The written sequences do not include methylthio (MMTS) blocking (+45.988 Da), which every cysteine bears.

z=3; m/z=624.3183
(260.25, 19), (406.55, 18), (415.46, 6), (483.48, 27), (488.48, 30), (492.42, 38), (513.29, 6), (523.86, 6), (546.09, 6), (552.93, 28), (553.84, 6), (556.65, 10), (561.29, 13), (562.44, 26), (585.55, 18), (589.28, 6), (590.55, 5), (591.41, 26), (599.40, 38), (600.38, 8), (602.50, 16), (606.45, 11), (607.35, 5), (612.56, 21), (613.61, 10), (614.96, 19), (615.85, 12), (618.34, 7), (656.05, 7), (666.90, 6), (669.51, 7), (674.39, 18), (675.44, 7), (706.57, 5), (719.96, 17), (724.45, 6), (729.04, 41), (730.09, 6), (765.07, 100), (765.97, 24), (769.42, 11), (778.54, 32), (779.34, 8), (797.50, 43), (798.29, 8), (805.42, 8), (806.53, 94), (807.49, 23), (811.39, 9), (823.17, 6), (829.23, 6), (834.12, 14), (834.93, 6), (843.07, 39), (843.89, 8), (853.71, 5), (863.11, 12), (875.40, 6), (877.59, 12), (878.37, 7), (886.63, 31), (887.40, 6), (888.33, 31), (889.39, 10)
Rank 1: VSEVTEKDGN(+0.98)HITAEIK
Match confidence: 0.95
Formula: C79H131N21O31 | Theoretical neutral mass: 1869.9320 Da | Mass error: +0.6 ppm | Bonds covered: 11 of 16 | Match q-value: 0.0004 | Protein match: Putative glutamic acid-rich protein (A0A7S5HG48) | Position in protein: 13-29 | Stretches of unproven order: T5-D8, G9-N10, A14-E15
Fragment ions: [(260.25, "y2"), (561.29, "y5"), (674.39, "y6"), (811.39, "y7"), (492.42, "y9++"), (729.04, "y13++"), (778.54, "y14++"), (843.07, "y15++"), (562.44, "y15+++"), (886.63, "y16++"), (888.33, "b8"), (599.40, "b11++"), (706.57, "b13++"), (806.53, "b15++"), (863.11, "b16++"), (483.48, "y9-H2O++"), (719.96, "y13-H2O++"), (834.12, "y15-H2O++"), (877.59, "y16-H2O++"), (797.50, "b15-H2O++"), (675.44, "y6 13C"), (889.39, "b8 13C")]

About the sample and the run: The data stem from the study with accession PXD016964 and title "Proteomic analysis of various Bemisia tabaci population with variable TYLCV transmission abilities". Organism of origin: Bemisia tabaci. The sample: material: whole adult insects; medium: cotton seedlings. The proteins were cleaved with trypsin. The instrument used was LTQ Orbitrap Velos. Fragment masses are of low resolution, good to about 0.5 m/z.